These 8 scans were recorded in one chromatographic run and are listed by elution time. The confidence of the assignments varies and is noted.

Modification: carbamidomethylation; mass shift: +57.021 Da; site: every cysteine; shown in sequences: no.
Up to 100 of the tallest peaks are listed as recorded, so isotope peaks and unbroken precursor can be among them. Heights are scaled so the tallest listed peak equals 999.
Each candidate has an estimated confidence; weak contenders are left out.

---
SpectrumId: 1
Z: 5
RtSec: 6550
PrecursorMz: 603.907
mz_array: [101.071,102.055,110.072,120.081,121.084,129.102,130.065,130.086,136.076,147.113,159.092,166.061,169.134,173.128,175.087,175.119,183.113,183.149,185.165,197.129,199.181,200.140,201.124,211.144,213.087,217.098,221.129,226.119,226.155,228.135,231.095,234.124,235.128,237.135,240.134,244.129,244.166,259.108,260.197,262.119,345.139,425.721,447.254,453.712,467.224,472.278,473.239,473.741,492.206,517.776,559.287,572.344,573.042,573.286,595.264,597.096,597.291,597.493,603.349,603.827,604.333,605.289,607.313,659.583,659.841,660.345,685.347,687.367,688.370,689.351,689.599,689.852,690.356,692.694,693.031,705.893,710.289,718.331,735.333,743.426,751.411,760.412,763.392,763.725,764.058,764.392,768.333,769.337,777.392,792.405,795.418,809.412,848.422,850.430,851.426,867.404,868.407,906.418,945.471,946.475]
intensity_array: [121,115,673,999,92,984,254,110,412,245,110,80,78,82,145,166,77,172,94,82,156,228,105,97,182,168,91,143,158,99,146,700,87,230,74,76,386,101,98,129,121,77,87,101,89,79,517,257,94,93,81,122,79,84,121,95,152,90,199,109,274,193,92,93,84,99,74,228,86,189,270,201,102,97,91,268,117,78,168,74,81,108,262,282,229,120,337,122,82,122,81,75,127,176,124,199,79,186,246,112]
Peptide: NFTEVHPDYGSHIQALLDKYN[+0.9840]AEKPK (very likely)
Protein: Catalase (CAT, P04040); Protein's organism: Homo sapiens
Peak assignments:
m/z 147.11: y1
m/z 244.17: y2
m/z 572.34: y5
m/z 687.37: y6
m/z 850.43: y7
m/z 425.72: y7 2+
m/z 692.69: y18 3+
m/z 763.39: y20 3+
m/z 262.12: b2
m/z 492.21: b4
m/z 129.10: y1-H2O
m/z 130.09: y1-NH3
m/z 226.16: y2-H2O
m/z 234.12: a2
m/z 467.22: int TEVH
m/z 101.07: imm(Q)
m/z 102.06: imm(E)
m/z 110.07: imm(H)
m/z 120.08: imm(F)
m/z 136.08: imm(Y)
m/z 121.08: imm(F) M+1
m/z 235.13: a2 M+1
m/z 688.37: y6 M+1
m/z 693.03: y18 3+ M+1
m/z 763.73: y20 3+ M+1
m/z 764.06: y20 3+ M+2
m/z 764.39: y20 3+ M+3
m/z 851.43: y7 M+1

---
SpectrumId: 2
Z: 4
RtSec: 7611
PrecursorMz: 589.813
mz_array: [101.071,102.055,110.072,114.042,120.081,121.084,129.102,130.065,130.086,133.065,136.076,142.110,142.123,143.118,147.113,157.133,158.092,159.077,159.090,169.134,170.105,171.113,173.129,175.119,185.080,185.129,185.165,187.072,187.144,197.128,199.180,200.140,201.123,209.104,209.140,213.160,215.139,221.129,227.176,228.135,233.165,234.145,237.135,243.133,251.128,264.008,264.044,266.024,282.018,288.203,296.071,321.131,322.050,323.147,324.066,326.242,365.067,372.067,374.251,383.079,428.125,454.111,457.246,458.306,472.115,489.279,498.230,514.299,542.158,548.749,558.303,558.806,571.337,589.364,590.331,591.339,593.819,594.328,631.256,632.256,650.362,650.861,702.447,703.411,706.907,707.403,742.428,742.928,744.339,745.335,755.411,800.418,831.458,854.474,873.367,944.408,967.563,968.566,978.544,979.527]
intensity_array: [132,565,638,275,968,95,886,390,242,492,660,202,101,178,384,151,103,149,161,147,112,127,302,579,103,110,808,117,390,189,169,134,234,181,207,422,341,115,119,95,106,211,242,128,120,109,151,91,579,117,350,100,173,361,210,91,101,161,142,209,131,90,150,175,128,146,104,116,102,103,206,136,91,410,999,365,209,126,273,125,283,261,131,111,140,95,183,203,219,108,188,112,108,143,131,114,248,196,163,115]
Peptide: KEEEDLEALIAHFQTLDAKR (near certain)
Protein: Kelch domain-containing protein 4 (KLHDC4, Q8TBB5); Protein's organism: Homo sapiens
Peak assignments:
m/z 175.12: y1
m/z 374.25: y3
m/z 489.28: y4
m/z 703.41: y6
m/z 831.46: y7
m/z 978.54: y8
m/z 558.30: y9 2+
m/z 593.82: y10 2+
m/z 650.36: y11 2+
m/z 706.91: y12 2+
m/z 742.43: y13 2+
m/z 631.26: b5
m/z 744.34: b6
m/z 944.41: b8
m/z 158.09: y1-NH3
m/z 854.47: y15-H2O 2+
m/z 101.07: imm(Q)
m/z 102.06: imm(E)
m/z 110.07: imm(H)
m/z 120.08: imm(F)
m/z 121.08: imm(F) M+1
m/z 558.81: y9 2+ M+1
m/z 632.26: b5 M+1
m/z 650.86: y11 2+ M+1
m/z 707.40: y12 2+ M+1
m/z 742.93: y13 2+ M+1

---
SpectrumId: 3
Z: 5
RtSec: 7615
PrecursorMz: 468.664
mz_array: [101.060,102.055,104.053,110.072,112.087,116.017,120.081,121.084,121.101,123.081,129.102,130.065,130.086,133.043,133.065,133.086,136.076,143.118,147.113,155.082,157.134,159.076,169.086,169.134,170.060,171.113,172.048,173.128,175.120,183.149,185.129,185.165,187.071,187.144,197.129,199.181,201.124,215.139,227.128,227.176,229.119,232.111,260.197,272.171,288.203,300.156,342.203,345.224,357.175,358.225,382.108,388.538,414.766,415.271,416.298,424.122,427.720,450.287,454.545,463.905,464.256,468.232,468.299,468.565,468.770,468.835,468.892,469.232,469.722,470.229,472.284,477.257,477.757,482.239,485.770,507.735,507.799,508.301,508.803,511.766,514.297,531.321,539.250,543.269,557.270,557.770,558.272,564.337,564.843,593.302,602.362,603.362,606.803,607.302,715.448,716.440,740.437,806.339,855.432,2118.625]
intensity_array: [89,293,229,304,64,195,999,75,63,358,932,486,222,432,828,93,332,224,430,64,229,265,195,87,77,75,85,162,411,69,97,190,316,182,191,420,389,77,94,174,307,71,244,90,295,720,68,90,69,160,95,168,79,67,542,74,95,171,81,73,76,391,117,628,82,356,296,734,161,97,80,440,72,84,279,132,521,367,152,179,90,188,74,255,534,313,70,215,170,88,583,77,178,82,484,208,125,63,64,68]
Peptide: KGPGKQEEVCVIDALLADIRK (near certain)
Protein: Inverted formin-2 (INF2, Q27J81); Protein's organism: Homo sapiens
Peak assignments:
m/z 147.11: y1
m/z 416.30: y3
m/z 531.32: y4
m/z 602.36: y5
m/z 715.45: y6
m/z 358.23: y6 2+
m/z 414.77: y7 2+
m/z 450.29: y8 2+
m/z 507.80: y9 2+
m/z 564.34: y10 2+
m/z 427.72: b8 2+
m/z 477.26: b9 2+
m/z 557.27: b10 2+
m/z 606.80: b11 2+
m/z 129.10: y1-H2O
m/z 130.09: y1-NH3
m/z 514.30: y4-NH3
m/z 133.09: b3-H2O 2+
m/z 300.16: int IDA
m/z 102.06: imm(E)
m/z 112.09: imm(R-NH3)
m/z 133.04: imm(C(cam))
m/z 415.27: y7 2+ M+1
m/z 477.76: b9 2+ M+1
m/z 508.30: y9 2+ M+1
m/z 508.80: y9 2+ M+2
m/z 557.77: b10 2+ M+1
m/z 558.27: b10 2+ M+2
m/z 564.84: y10 2+ M+1
m/z 603.36: y5 M+1
m/z 607.30: b11 2+ M+1

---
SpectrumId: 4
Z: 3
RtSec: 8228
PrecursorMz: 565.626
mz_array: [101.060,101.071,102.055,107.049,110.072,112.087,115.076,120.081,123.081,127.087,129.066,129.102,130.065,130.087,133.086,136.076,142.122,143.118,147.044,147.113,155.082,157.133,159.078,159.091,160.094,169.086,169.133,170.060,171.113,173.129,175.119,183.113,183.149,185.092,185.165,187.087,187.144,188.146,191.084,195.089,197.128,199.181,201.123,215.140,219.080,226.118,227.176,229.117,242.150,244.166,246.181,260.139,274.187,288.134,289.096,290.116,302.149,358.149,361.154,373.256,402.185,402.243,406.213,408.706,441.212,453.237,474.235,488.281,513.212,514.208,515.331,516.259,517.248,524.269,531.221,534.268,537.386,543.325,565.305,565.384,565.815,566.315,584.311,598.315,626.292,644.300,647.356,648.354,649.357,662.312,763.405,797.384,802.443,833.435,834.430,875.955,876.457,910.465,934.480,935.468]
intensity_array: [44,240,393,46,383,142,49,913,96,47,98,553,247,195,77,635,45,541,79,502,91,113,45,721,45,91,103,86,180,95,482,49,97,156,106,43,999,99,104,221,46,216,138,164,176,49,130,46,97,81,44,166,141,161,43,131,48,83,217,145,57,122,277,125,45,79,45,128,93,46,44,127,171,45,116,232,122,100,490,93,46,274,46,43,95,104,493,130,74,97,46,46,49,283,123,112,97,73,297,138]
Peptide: M[+15.9949]AAASTLVTWLQCVK (near certain)
Protein: Dynein axonemal assembly factor 5 (DNAAF5, Q86Y56); Protein's organism: Homo sapiens
Peak assignments:
m/z 147.11: y1
m/z 246.18: y2
m/z 406.21: y3
m/z 534.27: y4
m/z 647.36: y5
m/z 833.44: y6
m/z 934.48: y7
m/z 219.08: b2
m/z 290.12: b3
m/z 361.15: b4
m/z 662.31: b7
m/z 129.10: y1-H2O
m/z 130.09: y1-NH3
m/z 516.26: y4-H2O
m/z 517.25: y4-NH3
m/z 408.71: y6-NH3 2+
m/z 155.08: b2-CH4SO
m/z 226.12: b3-CH4SO
m/z 531.22: b6-H2O
m/z 598.32: b7-CH4SO
m/z 644.30: b7-H2O
m/z 191.08: a2
m/z 101.07: imm(Q)
m/z 159.09: imm(W)
m/z 160.09: imm(W) M+1
m/z 648.35: y5 M+1
m/z 649.36: y5 M+2

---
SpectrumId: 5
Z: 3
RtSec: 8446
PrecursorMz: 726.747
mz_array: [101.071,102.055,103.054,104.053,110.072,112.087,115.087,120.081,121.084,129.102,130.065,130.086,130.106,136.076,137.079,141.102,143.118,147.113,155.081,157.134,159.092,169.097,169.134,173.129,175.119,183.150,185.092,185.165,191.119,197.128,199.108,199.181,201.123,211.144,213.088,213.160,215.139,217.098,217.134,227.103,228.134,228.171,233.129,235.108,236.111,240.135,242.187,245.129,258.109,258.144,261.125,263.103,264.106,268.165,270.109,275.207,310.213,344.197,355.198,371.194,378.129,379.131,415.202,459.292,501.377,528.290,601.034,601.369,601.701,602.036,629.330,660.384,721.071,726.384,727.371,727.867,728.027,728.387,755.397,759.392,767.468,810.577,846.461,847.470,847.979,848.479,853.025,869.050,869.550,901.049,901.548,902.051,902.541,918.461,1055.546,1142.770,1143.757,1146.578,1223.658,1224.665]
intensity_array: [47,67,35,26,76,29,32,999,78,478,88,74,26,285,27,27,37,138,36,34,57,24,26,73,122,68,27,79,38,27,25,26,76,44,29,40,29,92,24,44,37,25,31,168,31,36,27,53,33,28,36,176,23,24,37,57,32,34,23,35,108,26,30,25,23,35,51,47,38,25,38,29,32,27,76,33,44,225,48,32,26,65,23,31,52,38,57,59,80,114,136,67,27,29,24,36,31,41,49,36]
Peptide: FDDPGLMLM[+15.9949]GFKPLVLLKK (toss-up) or FDDPGLM[+15.9949]LMGFKPLVLLKK (long shot)
Protein: X-ray repair cross-complementing protein 6 (XRCC6, P12956); Protein's organism: Homo sapiens
Peak assignments for the leading candidate:
m/z 147.11: y1
m/z 275.21: y2
m/z 501.38: y4
m/z 810.58: y7
m/z 1142.77: y10
m/z 767.47: y13 2+
m/z 901.05: y16 2+
m/z 601.03: y16 3+
m/z 263.10: b2
m/z 378.13: b3
m/z 129.10: y1-H2O
m/z 130.09: y1-NH3
m/z 869.05: y16-CH4SO 2+
m/z 235.11: a2
m/z 721.07: precursor-NH3 3+
m/z 268.17: int PGL
m/z 270.11: int DPG
m/z 310.21: int PLV
m/z 104.05: imm(M)
m/z 120.08: imm(F)
m/z 121.08: imm(F) M+1
m/z 130.11: y1-H2O M+1
m/z 236.11: a2 M+1
m/z 264.11: b2 M+1
m/z 379.13: b3 M+1
m/z 601.37: y16 3+ M+1
m/z 601.70: y16 3+ M+2
m/z 602.04: y16 3+ M+3
m/z 869.55: y16-CH4SO 2+ M+1
m/z 901.55: y16 2+ M+1
m/z 902.05: y16 2+ M+2

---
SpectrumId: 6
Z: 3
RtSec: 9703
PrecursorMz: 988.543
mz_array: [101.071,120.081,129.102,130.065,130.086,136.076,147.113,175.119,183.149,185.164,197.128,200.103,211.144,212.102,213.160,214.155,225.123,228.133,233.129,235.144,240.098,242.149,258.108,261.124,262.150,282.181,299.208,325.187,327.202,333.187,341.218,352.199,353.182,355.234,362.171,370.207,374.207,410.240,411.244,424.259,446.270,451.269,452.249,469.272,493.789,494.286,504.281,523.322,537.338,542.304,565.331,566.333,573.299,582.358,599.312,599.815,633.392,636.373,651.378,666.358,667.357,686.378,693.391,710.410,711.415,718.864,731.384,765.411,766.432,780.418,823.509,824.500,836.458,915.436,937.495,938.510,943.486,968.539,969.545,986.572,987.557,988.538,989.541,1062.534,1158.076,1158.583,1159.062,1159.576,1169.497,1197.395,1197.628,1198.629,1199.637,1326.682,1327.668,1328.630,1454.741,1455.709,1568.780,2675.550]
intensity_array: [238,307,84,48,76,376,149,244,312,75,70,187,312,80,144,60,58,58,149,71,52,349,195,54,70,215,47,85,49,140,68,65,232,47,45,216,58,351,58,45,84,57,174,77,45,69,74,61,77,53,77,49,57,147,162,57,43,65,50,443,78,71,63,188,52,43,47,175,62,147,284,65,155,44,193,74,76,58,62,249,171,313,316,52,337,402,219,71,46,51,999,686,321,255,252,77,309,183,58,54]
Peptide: QLQVLAGIYPIAQIQEPYTAVGYLASR selected as M+1 (likely) or QLQVLAGIYPIAQIQ[+0.9840]EPYTAVGYLASR (long shot)
Protein: Guanine nucleotide-binding protein-like 1 (GNL1, P36915); Protein's organism: Homo sapiens
Peak assignments for the leading candidate:
m/z 175.12: y1
m/z 262.15: y2
m/z 333.19: y3
m/z 446.27: y4
m/z 666.36: y6
m/z 765.41: y7
m/z 836.46: y8
m/z 937.50: y9
m/z 1197.63: y11
m/z 599.31: y11 2+
m/z 1326.68: y12
m/z 1454.74: y13
m/z 242.15: b2
m/z 370.21: b3
m/z 469.27: b4
m/z 582.36: b5
m/z 710.41: b7
m/z 823.51: b8
m/z 986.57: b9
m/z 374.21: y7-H2O 2+
m/z 718.86: y13-H2O 2+
m/z 225.12: b2-NH3
m/z 352.20: b3-H2O
m/z 353.18: b3-NH3
m/z 451.27: b4-H2O
m/z 452.25: b4-NH3
m/z 565.33: b5-NH3
m/z 636.37: b6-NH3
m/z 693.39: b7-NH3
m/z 968.54: b9-H2O
m/z 969.55: b9-NH3
m/z 101.07: a1
m/z 214.16: a2
m/z 183.15: int PI-CO
m/z 185.16: int VL-CO
m/z 200.10: int AQ
m/z 211.14: int PI
m/z 213.16: int VL
m/z 228.13: int QV
m/z 233.13: int YP-CO
m/z 240.10: int QE-H2O
m/z 258.11: int QE
m/z 261.12: int YP
m/z 282.18: int PIA
m/z 341.22: int LQV
m/z 355.23: int LAGI
m/z 362.17: int PYT
m/z 410.24: int PIAQ
m/z 523.32: int PIAQI
m/z 651.38: int PIAQIQ
m/z 136.08: imm(Y)
m/z 411.24: int PIAQ M+1
m/z 566.33: b5-NH3 M+1
m/z 599.82: y11 2+ M+1
m/z 667.36: y6 M+1
m/z 711.42: b7 M+1
m/z 1198.63: y11 M+1
m/z 1199.64: y11 M+2

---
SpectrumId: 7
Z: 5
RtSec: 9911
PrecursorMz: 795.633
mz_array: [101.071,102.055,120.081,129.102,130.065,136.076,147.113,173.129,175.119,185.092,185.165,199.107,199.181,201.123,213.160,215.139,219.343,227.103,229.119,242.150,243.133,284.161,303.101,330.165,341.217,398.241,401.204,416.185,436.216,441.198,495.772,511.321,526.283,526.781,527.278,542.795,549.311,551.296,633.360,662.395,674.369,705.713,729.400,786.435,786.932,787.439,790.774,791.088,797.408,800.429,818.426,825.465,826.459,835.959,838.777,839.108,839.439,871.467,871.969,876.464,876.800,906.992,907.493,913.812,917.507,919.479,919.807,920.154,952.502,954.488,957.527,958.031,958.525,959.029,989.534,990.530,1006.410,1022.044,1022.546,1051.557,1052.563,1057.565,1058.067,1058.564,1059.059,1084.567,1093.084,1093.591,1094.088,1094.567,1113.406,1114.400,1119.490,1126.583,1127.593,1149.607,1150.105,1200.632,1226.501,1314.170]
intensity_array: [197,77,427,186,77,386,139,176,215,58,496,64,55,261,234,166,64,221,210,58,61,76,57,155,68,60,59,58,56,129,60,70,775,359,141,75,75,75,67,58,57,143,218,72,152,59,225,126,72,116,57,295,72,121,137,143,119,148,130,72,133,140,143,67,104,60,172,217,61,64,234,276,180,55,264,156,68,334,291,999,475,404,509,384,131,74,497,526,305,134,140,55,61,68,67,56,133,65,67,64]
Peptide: VIQGLYSGVTTVELDTLAAETAATLTTKHPDYAILAAR (near certain)
Protein: Ribonucleoside-diphosphate reductase large subunit (RRM1, P23921); Protein's organism: Homo sapiens
Peak assignments:
m/z 175.12: y1
m/z 989.53: y9
m/z 1126.58: y10
m/z 835.96: y15 2+
m/z 871.47: y16 2+
m/z 906.99: y17 2+
m/z 957.53: y18 2+
m/z 1022.04: y19 2+
m/z 1057.57: y20 2+
m/z 1093.08: y21 2+
m/z 1149.61: y22 2+
m/z 800.43: y23 3+
m/z 838.78: y24 3+
m/z 876.46: y25 3+
m/z 919.48: y26 3+
m/z 952.50: y27 3+
m/z 213.16: b2
m/z 341.22: b3
m/z 398.24: b4
m/z 511.32: b5
m/z 818.43: b8
m/z 917.51: b9
m/z 1084.57: y21-NH3 2+
m/z 1200.63: b12-H2O
m/z 185.17: a2
m/z 330.17: int TVE
m/z 401.20: int DTLA
m/z 101.07: imm(Q)
m/z 102.06: imm(E)
m/z 136.08: imm(Y)
m/z 839.11: y24 3+ M+1
m/z 839.44: y24 3+ M+2
m/z 871.97: y16 2+ M+1
m/z 876.80: y25 3+ M+1
m/z 907.49: y17 2+ M+1
m/z 919.81: y26 3+ M+1
m/z 958.03: y18 2+ M+1
m/z 958.53: y18 2+ M+2
m/z 959.03: y18 2+ M+3
m/z 990.53: y9 M+1
m/z 1022.55: y19 2+ M+1
m/z 1058.07: y20 2+ M+1
m/z 1058.56: y20 2+ M+2
m/z 1059.06: y20 2+ M+3
m/z 1093.59: y21 2+ M+1
m/z 1094.09: y21 2+ M+2
m/z 1127.59: y10 M+1
m/z 1150.11: y22 2+ M+1

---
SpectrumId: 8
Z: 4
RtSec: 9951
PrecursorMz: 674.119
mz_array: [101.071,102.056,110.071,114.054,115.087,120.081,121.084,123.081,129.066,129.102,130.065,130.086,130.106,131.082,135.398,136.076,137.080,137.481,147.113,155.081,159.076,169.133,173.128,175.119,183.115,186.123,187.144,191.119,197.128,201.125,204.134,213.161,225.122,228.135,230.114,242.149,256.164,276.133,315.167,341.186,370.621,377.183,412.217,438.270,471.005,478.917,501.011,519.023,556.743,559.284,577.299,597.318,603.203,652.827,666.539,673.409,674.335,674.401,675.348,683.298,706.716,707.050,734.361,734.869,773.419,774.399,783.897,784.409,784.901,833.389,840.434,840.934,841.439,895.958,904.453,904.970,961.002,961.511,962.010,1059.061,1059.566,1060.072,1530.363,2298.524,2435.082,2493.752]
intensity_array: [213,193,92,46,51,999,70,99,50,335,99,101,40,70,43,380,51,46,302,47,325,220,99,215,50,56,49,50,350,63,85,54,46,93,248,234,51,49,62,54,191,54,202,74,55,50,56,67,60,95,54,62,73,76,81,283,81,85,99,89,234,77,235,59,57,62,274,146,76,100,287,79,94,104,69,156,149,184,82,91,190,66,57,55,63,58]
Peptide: TGAFSIPVIQIVYETLKDQ[+0.9840]QEGKK (toss-up) or TGAFSIPVIQIVYETLKDQQ[+0.9840]EGKK (toss-up)
Protein: ATP-dependent RNA helicase DDX1 (DDX1, Q92499); Protein's organism: Homo sapiens
Peak assignments for the leading candidate:
m/z 147.11: y1
m/z 833.39: y7
m/z 652.83: y11 2+
m/z 734.36: y12 2+
m/z 783.90: y13 2+
m/z 840.43: y14 2+
m/z 904.45: y15 2+
m/z 961.00: y16 2+
m/z 1059.06: y18 2+
m/z 159.08: b2
m/z 230.11: b3
m/z 377.18: b4
m/z 577.30: b6
m/z 773.42: b8
m/z 129.10: y1-H2O
m/z 130.09: y1-NH3
m/z 895.96: y15-NH3 2+
m/z 559.28: b6-H2O
m/z 131.08: a2
m/z 129.07: int GA
m/z 169.13: int PV-CO
m/z 186.12: int GK
m/z 197.13: int PV
m/z 242.15: int IQ
m/z 276.13: int GAF
m/z 438.27: int PVIQ
m/z 101.07: imm(Q)
m/z 102.06: imm(E)
m/z 120.08: imm(F)
m/z 136.08: imm(Y)
m/z 121.08: imm(F) M+1
m/z 130.11: y1-H2O M+1
m/z 137.08: imm(Y) M+1
m/z 734.87: y12 2+ M+1
m/z 840.93: y14 2+ M+1
m/z 841.44: y14 2+ M+2
m/z 961.51: y16 2+ M+1
m/z 962.01: y16 2+ M+2
m/z 1059.57: y18 2+ M+1
m/z 1060.07: y18 2+ M+2

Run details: The origin of the sample is Homo sapiens. Sample details: strain: primary erythroid progenitor (CFU-E) cells; material: whole cell lysate; clinical group: healthy donor; treatment: unstimulated, growth factor deprived; method: label-free LC-MS/MS, Q Exactive. Proteins were digested with trypsin. Fragmentation technique: HCD.